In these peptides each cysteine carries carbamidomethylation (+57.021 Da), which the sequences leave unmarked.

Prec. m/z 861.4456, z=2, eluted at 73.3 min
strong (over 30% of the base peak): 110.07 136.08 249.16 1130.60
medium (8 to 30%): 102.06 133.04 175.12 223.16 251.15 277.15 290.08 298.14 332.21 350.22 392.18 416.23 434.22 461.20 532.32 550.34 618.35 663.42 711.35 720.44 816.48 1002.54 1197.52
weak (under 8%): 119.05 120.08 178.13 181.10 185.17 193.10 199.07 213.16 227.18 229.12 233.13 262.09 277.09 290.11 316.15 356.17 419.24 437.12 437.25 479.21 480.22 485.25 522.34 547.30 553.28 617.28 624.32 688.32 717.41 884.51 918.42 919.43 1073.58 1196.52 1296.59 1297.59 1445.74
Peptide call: YIDSLGAGEVVAIMQR, almost certain
Modifications: none
Molecular formula: C75H124N20O24S
Calculated mass: 1720.8818 Da
Mass error: -3.0 ppm
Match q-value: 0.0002
Measured neutral mass: 1720.877 Da
Fragment ions: 102.06 [immonium E], 136.08 [immonium Y], 175.12 [y(1)], 229.12 [int. ID], 249.16 [a(2)], 277.15 [b(2)], 298.14 [int. IDS-H2O], 316.15 [int. IDS], 392.18 [b(3)], 434.22 [y(3)], 461.20 [b(4)-H2O], 479.21 [b(4)], 547.30 [y(4)], 618.35 [y(5)], 717.41 [y(6)], 816.48 [y(7)], 1002.54 [y(9)], 1073.58 [y(10)], 1130.60 [y(11)], 1445.74 [y(14)]

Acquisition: Digest: trypsin. Precursors were fragmented using HCD; instrument: Q Exactive HF.